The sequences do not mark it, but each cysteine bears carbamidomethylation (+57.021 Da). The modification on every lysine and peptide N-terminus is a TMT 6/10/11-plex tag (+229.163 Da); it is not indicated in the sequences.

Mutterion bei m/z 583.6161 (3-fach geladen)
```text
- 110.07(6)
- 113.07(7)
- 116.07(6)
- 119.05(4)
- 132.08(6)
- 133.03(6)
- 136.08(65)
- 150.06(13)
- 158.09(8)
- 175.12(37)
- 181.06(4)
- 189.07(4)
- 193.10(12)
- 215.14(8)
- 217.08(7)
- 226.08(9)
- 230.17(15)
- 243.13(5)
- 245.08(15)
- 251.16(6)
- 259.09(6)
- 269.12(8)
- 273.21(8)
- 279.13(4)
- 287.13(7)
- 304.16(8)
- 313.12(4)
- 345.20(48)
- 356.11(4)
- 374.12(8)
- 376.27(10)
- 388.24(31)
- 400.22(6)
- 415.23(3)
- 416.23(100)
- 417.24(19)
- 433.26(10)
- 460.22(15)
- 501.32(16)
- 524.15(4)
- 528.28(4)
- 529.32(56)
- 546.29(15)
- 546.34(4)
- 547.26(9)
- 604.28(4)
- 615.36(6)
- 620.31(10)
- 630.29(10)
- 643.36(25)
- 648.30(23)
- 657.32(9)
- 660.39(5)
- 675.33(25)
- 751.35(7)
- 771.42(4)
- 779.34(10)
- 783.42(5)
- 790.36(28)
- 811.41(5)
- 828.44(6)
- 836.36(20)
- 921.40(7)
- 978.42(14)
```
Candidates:
1. DAINQGMDEELER (confident, 99%)
PTMs: only the fixed ones | Elemental formula: C68[13C]4H118N19[15N]O28S | Theoretical neutral mass: 1747.8250 Da | Share of listed intensity explained: 64% | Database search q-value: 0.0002 | Protein's organism: Homo sapiens | Precursor neutral mass: 1747.826 Da | Stretches of unproven order: none
Assigned peaks: 158.09 [y1-NH3], 175.12 [y1], 189.07 [internal-GM], 215.14 [internal-EL-CO], 217.08 [internal-DE-CO], 230.17 [intact tag], 243.13 [internal-EL], 245.08 [internal-DE], 259.09 [internal-EE], 287.13 [y2-NH3], 304.16 [y2], 345.20 [b1], 356.11 [internal-DEE-H2O], 374.12 [internal-DEE], 388.24 [a2], 400.22 [y3-NH3], 416.23 [b2], 417.24 [y3], 501.32 [a3], 528.28 [y4-H2O], 529.32 [b3], 546.29 [y4], 615.36 [a4], 643.36 [b4], 657.32 [y5-H2O], 675.33 [y5], 771.42 [b5], 790.36 [y6], 811.41 [b6-NH3], 828.44 [b6], 921.40 [y7], 978.42 [y8]

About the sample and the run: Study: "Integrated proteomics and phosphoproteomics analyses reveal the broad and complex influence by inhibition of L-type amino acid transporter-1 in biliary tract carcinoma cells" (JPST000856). The analysed material came from Homo sapiens. The peptides come from proteins digested with trypsin. Spectrometer: Q Exactive.